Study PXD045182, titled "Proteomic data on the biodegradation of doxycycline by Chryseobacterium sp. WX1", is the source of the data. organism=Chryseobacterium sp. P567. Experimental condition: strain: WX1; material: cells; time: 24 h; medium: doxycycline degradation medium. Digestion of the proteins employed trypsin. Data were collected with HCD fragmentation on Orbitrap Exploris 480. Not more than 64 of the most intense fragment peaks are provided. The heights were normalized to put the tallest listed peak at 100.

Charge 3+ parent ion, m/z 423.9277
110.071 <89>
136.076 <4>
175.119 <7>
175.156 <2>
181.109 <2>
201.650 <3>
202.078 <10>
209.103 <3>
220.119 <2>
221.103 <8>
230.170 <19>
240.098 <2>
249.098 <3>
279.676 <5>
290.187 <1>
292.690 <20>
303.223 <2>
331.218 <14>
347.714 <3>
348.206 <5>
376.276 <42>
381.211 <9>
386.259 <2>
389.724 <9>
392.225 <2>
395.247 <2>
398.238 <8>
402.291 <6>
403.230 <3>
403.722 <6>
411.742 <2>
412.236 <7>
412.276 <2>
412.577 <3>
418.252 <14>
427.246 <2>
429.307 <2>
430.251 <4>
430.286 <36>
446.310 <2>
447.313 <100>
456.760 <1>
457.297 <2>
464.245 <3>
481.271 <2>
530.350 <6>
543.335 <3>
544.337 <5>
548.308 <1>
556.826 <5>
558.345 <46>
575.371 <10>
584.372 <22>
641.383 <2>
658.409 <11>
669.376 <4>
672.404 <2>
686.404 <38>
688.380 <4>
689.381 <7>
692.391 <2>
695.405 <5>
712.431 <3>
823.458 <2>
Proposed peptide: (tmt)-TVQQHAK(tmt) (confidence 0.99)
Modified residues: a TMT 6/10/11-plex tag on the N-terminus and a TMT 6/10/11-plex tag on K7 | Mass error: +0.5 ppm | Explained intensity: 78% | Bond coverage: 6 of 6 | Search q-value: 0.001 | Order taken from the database: none
Fragment ions: y1 at 376.28, y2 at 447.31, y3 at 584.37, y3(2+) at 292.69, y4 at 712.43, b1 at 331.22, b2 at 430.29, b3 at 558.35, b4 at 686.40, b5 at 823.46, b5(2+) at 412.24, y4-NH3 at 695.41, y4-NH3(2+) at 348.21, b2-H2O at 412.28, b4-NH3 at 669.38, b5-H2O(2+) at 403.23, b5-NH3(2+) at 403.72, a1 at 303.22, a2 at 402.29, a3 at 530.35, a4 at 658.41, parent-NH3(3+) at 418.25, internal HA-CO at 181.11, internal HA at 209.10, Imm-H at 110.07, cleaved tag at 230.17